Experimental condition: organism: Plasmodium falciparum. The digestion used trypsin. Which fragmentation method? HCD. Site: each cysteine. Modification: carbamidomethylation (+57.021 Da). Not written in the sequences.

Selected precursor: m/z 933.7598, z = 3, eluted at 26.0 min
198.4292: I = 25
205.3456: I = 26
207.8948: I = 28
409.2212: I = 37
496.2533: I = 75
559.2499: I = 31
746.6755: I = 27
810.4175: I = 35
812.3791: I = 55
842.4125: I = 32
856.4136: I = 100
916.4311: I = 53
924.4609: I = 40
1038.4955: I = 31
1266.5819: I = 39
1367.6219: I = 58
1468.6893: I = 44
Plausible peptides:
* EQNNNYLNNNITTNNNNTNVSAYR (0.90)
Molecular formula: C113H175N39O45
Theoretical neutral mass: 2798.2604 Da
Intensity explained: 49%
Backbone bonds with an ion: 8 of 23
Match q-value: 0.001
Precursor neutral mass: 2798.258 Da
Fragment matches: 409.2212 (y3); 496.2533 (y4); 810.4175 (y7); 924.4609 (y8); 1038.4955 (y9); 1266.5819 (y11); 1367.6219 (y12); 1468.6893 (y13)